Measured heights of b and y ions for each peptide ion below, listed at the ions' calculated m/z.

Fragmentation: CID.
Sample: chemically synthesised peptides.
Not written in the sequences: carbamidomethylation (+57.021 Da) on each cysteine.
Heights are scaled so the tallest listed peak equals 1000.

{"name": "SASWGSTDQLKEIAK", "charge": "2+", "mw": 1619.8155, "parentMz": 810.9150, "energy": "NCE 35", "peaks": [[246.108, 11, "b3"], [331.234, 60, "y3"], [415.261, 36, "y7 2+"], [432.188, 32, "b4"], [460.277, 70, "y4"], [489.209, 29, "b5"], [523.298, 41, "y9 2+"], [576.241, 63, "b6"], [581.280, 38, "b11 2+"], [588.372, 112, "y5"], [595.325, 156, "y11 2+"], [645.802, 121, "b12 2+"], [677.289, 87, "b7"], [688.364, 398, "y12 2+"], [701.456, 95, "y6"], [702.344, 103, "b13 2+"], [731.880, 521, "y13 2+"], [737.862, 119, "b14 2+"], [767.399, 218, "y14 2+"], [792.316, 1000, "b8"], [829.514, 181, "y7"], [920.374, 19, "b9"], [944.541, 134, "y8"], [1033.458, 75, "b10"], [1045.589, 175, "y9"], [1132.621, 193, "y10"], [1161.553, 26, "b11"], [1189.642, 388, "y11"], [1290.596, 119, "b12"], [1375.722, 31, "y12"], [1403.680, 174, "b13"], [1462.754, 17, "y13"], [1474.717, 122, "b14"]]}

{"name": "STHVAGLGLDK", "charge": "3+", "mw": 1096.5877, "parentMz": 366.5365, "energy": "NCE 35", "peaks": [[147.113, 28, "y1"], [163.577, 1, "b3 2+"], [188.116, 25, "y3 2+"], [189.087, 8, "b2"], [213.111, 5, "b4 2+"], [216.626, 186, "y4 2+"], [248.629, 71, "b5 2+"], [262.140, 125, "y2"], [273.168, 117, "y5 2+"], [277.140, 12, "b6 2+"], [301.679, 120, "y6 2+"], [326.146, 24, "b3"], [333.682, 389, "b7 2+"], [337.198, 22, "y7 2+"], [362.193, 2, "b8 2+"], [375.224, 109, "y3"], [386.732, 13, "y8 2+"], [418.735, 11, "b9 2+"], [425.214, 21, "b4"], [432.245, 1000, "y4"], [455.261, 62, "y9 2+"], [476.248, 32, "b10 2+"], [496.251, 104, "b5"], [545.329, 32, "y5"], [553.273, 133, "b6"], [602.351, 106, "y6"], [666.357, 105, "b7"], [673.388, 6, "y7"], [723.378, 17, "b8"], [836.462, 1, "b9"]]}

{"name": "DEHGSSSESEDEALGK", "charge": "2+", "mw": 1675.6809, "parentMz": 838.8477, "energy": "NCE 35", "peaks": [[245.077, 1, "b2"], [317.218, 84, "y3"], [382.136, 98, "b3"], [388.255, 74, "y4"], [415.152, 3, "b8 2+"], [439.157, 69, "b4"], [489.225, 1, "y9 2+"], [517.298, 154, "y5"], [523.189, 5, "b10 2+"], [526.189, 94, "b5"], [532.741, 13, "y10 2+"], [576.257, 12, "y11 2+"], [613.221, 57, "b6"], [632.325, 153, "y6"], [645.224, 20, "b12 2+"], [700.253, 25, "b7"], [716.813, 1000, "y14 2+"], [737.284, 17, "b14 2+"], [761.368, 45, "y7"], [765.795, 34, "b15 2+"], [781.334, 269, "y15 2+"], [848.400, 105, "y8"], [916.328, 50, "b9"], [977.442, 73, "y9"], [1045.370, 72, "b10"], [1064.474, 143, "y10"], [1151.506, 230, "y11"], [1160.397, 173, "b11"], [1238.538, 158, "y12"], [1289.440, 99, "b12"], [1295.560, 549, "y13"], [1360.477, 121, "b13"], [1432.619, 18, "y14"], [1473.561, 222, "b14"], [1530.583, 54, "b15"]]}